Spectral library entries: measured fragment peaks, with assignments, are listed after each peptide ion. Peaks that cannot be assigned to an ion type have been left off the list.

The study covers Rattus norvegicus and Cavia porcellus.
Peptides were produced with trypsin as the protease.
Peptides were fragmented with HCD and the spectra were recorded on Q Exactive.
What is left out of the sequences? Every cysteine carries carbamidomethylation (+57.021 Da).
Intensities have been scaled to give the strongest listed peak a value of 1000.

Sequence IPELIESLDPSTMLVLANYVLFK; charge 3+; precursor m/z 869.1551
• 294.183   198 y2
• 340.187   262 b3
• 349.152   173 int(ANY)
• 377.182   131 int(NYV)
• 407.265   153 y3
• 425.279   146 a4
• 448.222   192 int(ANYV)
• 453.275   264 b4
• 506.336   138 y4
• 566.359   142 b5
• 582.313   130 int(PELIE)
• 695.399   173 b6
• 764.418   168 b7-H2O
• 783.441   157 y6
• 854.478   310 y7
• 967.562   233 y8
• 1010.545   1000 b9
• 1277.658   175 b12-H2O
Estimated probability: 99%

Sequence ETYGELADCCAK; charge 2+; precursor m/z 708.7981
• 102.056   87 a1
• 129.103   462 y1-H2O
• 130.087   139 y1-NH3
• 133.044   60 Imm-C(cam)
• 136.076   1000 Imm-Y
• 147.113   182 y1
• 201.124   283 y2-NH3
• 203.103   63 a2
• 213.088   111 b2-H2O
• 218.151   58 y2
• 350.136   63 int(YGE)
• 378.182   72 y3
• 538.213   116 y4
• 653.239   65 y5
• 724.277   85 y6
Estimated probability: 99%